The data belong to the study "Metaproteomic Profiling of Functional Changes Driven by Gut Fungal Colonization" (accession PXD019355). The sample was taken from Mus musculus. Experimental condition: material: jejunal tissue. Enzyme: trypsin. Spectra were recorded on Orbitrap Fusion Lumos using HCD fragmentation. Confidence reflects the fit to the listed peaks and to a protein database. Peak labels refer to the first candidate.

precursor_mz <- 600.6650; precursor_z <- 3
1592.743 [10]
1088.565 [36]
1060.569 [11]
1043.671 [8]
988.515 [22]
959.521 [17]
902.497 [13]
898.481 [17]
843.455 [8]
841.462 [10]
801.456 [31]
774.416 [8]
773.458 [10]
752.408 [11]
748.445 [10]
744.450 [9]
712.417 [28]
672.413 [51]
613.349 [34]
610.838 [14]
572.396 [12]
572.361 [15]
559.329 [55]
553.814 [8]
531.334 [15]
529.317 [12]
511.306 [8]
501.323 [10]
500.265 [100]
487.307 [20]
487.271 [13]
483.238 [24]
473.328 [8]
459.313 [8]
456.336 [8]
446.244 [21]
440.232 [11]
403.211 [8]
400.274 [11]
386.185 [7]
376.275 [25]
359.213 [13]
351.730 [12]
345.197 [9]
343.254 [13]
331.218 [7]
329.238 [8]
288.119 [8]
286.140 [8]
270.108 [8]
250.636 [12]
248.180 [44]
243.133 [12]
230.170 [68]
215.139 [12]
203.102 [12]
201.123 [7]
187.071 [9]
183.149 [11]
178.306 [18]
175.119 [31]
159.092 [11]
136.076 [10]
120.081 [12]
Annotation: y1 = 175.119, y3 = 403.211, y4 = 500.265, y4²⁺ = 250.636, y5 = 613.349, y6 = 712.417, y7 = 841.462, y8 = 898.481, b1 = 345.197, b2 = 446.244, b3 = 559.329, b4 = 672.413, b5 = 801.456, b6 = 902.497, b7 = 959.521, b8 = 1088.565, y3-NH3 = 386.185, y4-NH3 = 483.238, a3 = 531.334, a5 = 773.458, a8 = 1060.569, GE internal = 187.071, TI internal = 215.139, LE internal = 243.133, ETG-H2O internal = 270.108, GEV internal = 286.140, ETG internal = 288.119, cleaved tag = 230.170
Call: (tmt)-DTILETGEVIPPMR
Probability: 0.99
Formula: C76[13C]4H135N18[15N]O25S; Calculated monoisotopic mass: 1798.9702 Da; Protein's organism: Mus musculus; Cleavage: one end was not made by the enzyme; Order not shown by the fragments: P12-M13